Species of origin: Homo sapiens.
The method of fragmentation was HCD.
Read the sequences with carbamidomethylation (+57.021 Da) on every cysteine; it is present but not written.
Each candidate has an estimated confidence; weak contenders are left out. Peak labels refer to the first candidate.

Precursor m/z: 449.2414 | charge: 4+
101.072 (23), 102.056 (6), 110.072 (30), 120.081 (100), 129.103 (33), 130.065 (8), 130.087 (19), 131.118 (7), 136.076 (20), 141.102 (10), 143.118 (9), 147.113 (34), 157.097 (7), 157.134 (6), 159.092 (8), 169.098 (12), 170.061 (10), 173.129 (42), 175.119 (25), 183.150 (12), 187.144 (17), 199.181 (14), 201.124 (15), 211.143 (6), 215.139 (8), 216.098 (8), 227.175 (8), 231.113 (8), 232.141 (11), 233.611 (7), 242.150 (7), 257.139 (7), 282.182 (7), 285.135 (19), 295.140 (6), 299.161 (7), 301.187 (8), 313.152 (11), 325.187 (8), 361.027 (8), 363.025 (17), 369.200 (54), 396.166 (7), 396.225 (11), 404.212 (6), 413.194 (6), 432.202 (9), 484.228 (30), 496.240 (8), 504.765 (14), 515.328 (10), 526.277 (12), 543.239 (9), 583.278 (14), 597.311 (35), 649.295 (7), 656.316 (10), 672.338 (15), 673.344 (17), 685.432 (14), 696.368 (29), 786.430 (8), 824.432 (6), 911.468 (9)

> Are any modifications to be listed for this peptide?
No, there is none to report.

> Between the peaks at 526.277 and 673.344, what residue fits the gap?
For a gap of 147.067, the match is phenylalanine (F), with residue mass 147.068.

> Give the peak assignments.
175.119 = y1 +R, 232.141 = y2 +G, 369.200 = y3 +H, 484.228 = y4 +D, 597.311 = y5 +I, 299.161 = y5++, 824.432 = y7 +QV, 911.468 = y8 +S, 504.765 = y9++ +P, 242.150 = b2 +IQ, 526.277 = b4 +FH, 673.344 = b5 +F, 786.430 = b6 +L, 233.611 = y4-H2O++, 404.212 = y7-NH3++, 656.316 = b5-NH3, 183.150 = internal-LP-CO, 211.143 = internal-LP, 216.098 = internal-SQ, 257.139 = internal-FH-CO, 285.135 = internal-FH, 295.140 = internal-PSQ-H2O, 313.152 = internal-PSQ, 413.194 = internal-QFH, 432.202 = internal-FHF, 101.072 = imm. Q, 110.072 = imm. H, 120.081 = imm. F

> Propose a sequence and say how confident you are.
  IQFHFLPSQVIDHGR | 99%

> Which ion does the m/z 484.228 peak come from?
Ion y4 is the peak at m/z 484.228: the last 4 residues (DHGR), charge 1+.

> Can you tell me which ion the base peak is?
The annotation at m/z 120.081 is imm. F, which stands for the immonium ion of phenylalanine.

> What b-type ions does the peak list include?
b2, b4, b5 and b6.